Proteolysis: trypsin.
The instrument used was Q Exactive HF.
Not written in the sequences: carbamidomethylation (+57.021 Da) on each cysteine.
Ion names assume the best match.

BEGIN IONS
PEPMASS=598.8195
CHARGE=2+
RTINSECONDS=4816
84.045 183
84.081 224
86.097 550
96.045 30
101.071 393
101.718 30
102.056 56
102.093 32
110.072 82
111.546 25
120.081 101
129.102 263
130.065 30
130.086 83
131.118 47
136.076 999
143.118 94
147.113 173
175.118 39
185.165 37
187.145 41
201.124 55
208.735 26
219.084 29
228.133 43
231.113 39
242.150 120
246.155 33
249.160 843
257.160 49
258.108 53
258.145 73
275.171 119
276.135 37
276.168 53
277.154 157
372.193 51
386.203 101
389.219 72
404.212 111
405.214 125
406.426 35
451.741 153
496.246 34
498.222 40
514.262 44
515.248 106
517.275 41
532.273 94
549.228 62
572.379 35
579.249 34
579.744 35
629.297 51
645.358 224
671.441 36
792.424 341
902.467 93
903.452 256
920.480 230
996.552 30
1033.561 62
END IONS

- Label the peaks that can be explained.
  147.113 is y1 +K, 275.171 is y2 +Q, 404.212 is y3 +E, 532.273 is y4 +Q, 645.358 is y5 +L, 792.424 is y6 +F, 920.480 is y7 +Q, 1033.561 is y8 +L, 277.154 is b2 +YL, 405.214 is b3 +Q, 129.102 is y1-H2O, 130.086 is y1-NH3, 257.160 is y2-H2O, 258.145 is y2-NH3, 386.203 is y3-H2O, 514.262 is y4-H2O, 515.248 is y4-NH3, 902.467 is y7-H2O, 903.452 is y7-NH3, 451.741 is y7-H2O²⁺, 249.160 is a2, 242.150 is int LQ, 258.108 is int QE, 276.135 is int QF, 389.219 is int LQF, 517.275 is int QFLQ, 84.045 is imm. E-H2O, 84.081 is imm. K-NH3, 86.097 is imm. L/I, 101.071 is imm. Q, 102.056 is imm. E, 120.081 is imm. F, 136.076 is imm. Y

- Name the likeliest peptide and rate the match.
  YLQFLQEQK
ID confidence: 0.99

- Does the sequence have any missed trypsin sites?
  Zero missed sites.

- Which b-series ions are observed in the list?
  b2 and b3.

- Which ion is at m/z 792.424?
  m/z 792.424 = y6; the last 6 residues (FLQEQK), charge 1+.

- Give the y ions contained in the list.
  y1, y2, y3, y4, y5, y6, y7 and y8.